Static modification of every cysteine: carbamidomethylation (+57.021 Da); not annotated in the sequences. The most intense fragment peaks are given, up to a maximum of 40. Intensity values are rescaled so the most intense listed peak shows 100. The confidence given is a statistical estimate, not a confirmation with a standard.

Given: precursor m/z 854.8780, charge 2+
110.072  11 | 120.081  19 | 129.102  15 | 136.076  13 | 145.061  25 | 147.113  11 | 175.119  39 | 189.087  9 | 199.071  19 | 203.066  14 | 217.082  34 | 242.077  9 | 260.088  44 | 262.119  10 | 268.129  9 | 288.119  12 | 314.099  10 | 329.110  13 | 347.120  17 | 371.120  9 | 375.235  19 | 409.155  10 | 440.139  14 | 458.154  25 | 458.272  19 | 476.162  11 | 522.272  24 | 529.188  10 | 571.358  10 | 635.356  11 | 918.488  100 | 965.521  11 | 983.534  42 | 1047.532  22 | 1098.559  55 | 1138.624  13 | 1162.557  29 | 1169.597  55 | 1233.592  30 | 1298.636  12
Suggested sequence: SGDSEADEPWIM(ox)TVR (confidence 99%)
Calculated mass: 1707.7410 Da; Explained intensity: 82%; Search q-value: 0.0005
Ion assignments:
b2: 145.06
y1: 175.12
int(SE-CO): 189.09
int(SE-H2O): 199.07
int(DS): 203.07
int(SE): 217.08
b3-H2O: 242.08
b3: 260.09
int(SEA): 288.12
b4-H2O: 329.11
b4: 347.12
y3: 375.24
b5-H2O: 458.15
y4-CH4SO: 458.27
b5: 476.16
y4: 522.27
b6-H2O: 529.19
y5-CH4SO: 571.36
y5: 635.36
y7: 918.49
y8-CH4SO: 983.53
y8: 1047.53
y9-CH4SO: 1098.56
y9: 1162.56
y10-CH4SO: 1169.60
y10: 1233.59
y11-CH4SO: 1298.64

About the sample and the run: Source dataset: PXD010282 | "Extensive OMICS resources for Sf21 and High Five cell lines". The study covers Spodoptera frugiperda and Trichoplusia ni. Sample conditions: strain: Sf21; material: cells; extract: tryptic peptides, high pH reversed-phase prefractionated; method: MaxQuant Andromeda peak list, HCD FTMS. The peptides come from proteins digested with trypsin. Where isotope peaks gave a fragment's charge, it was converted to its singly charged m/z.